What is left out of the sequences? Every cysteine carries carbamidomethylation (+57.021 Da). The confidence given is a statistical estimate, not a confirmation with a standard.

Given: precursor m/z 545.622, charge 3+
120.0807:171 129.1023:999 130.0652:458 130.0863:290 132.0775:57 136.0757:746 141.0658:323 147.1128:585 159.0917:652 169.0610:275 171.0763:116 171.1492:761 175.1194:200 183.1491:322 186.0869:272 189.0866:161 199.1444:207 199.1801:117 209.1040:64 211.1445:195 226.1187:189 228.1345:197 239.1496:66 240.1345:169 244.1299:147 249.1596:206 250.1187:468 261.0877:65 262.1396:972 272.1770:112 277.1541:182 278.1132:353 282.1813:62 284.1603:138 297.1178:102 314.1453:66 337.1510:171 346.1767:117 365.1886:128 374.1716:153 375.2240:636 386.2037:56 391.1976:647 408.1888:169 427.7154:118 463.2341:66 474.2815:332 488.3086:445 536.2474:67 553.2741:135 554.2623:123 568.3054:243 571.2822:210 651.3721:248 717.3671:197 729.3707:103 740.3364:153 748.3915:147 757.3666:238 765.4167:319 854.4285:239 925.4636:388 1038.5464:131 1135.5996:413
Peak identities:
| m/z | ion |
|---|---|
| 147.1128 | y1 |
| 262.1396 | y2 |
| 375.2240 | y3 |
| 488.3086 | y4 |
| 651.3721 | y5 |
| 765.4167 | y6 |
| 186.0869 | b2 |
| 314.1453 | b3 |
| 571.2822 | b5 |
| 757.3666 | b6 |
| 129.1023 | y1-H2O |
| 130.0863 | y1-NH3 |
| 244.1299 | y2-H2O |
| 748.3915 | y6-NH3 |
| 169.0610 | b2-NH3 |
| 297.1178 | b3-NH3 |
| 553.2741 | b5-H2O |
| 554.2623 | b5-NH3 |
| 740.3364 | b6-NH3 |
| 729.3707 | a6 |
| 228.1345 | int IN |
| 249.1596 | int YL-CO |
| 250.1187 | int NY-CO |
| 277.1541 | int YL |
| 278.1132 | int NY |
| 386.2037 | int QKE |
| 391.1976 | int INY |
| 136.0757 | imm. Y |
| 159.0917 | imm. W |
Peptide: ANQKEWINYLIDK
Confidence: 99%
Competing matches: none close
PTMs: none
Theoretical neutral mass: 1633.8464 Da
Matched intensity: 59%
Bonds covered: 10 of 12
Protein match: ABC transporter, ATP-binding protein (TDE_1852, Q73LL0)
Residues: 139-151
Protein's organism: Treponema denticola

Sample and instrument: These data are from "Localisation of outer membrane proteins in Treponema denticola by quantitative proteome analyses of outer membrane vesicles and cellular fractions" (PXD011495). The biological material was derived from Treponema denticola ATCC 35405. Sample details: strain: ATCC 35405. Cleavage enzyme: trypsin. Tandem mass spectra were obtained on Q Exactive.